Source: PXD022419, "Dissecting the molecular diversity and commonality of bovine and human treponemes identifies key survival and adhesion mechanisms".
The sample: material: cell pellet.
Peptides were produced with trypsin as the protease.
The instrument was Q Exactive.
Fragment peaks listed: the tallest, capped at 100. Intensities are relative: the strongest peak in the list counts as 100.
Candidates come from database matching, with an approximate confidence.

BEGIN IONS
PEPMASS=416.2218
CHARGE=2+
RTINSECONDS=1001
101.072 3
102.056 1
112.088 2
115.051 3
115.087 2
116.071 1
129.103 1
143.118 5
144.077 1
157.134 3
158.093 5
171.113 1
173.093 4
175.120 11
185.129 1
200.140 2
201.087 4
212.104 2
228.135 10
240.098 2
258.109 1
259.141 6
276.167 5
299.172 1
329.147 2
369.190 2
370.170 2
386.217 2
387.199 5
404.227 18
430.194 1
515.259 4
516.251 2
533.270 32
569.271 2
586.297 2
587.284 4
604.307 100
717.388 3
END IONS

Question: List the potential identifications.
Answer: GGIAEQTR - very strong

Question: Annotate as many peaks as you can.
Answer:
m/z 101.07: Imm-Q
m/z 102.06: Imm-E
m/z 112.09: Imm-R-NH3
m/z 115.05: b2
m/z 143.12: internal GI-CO
m/z 157.13: internal IA-CO
m/z 158.09: y1-NH3
m/z 171.11: internal GI
m/z 173.09: internal AE-CO
m/z 175.12: y1
m/z 185.13: internal IA
m/z 200.14: a3
m/z 201.09: internal AE
m/z 228.14: b3
m/z 240.10: internal EQ-H2O
m/z 258.11: internal EQ
m/z 259.14: y2-NH3
m/z 276.17: y2
m/z 299.17: b4
m/z 329.15: internal AEQ
m/z 386.22: y3-H2O
m/z 387.20: y3-NH3
m/z 404.23: y3
m/z 430.19: internal AEQT
m/z 515.26: y4-H2O
m/z 533.27: y4
m/z 586.30: y5-H2O
m/z 587.28: y5-NH3
m/z 604.31: y5
m/z 717.39: y6

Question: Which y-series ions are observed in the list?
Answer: y1, y2, y3, y4, y5 and y6.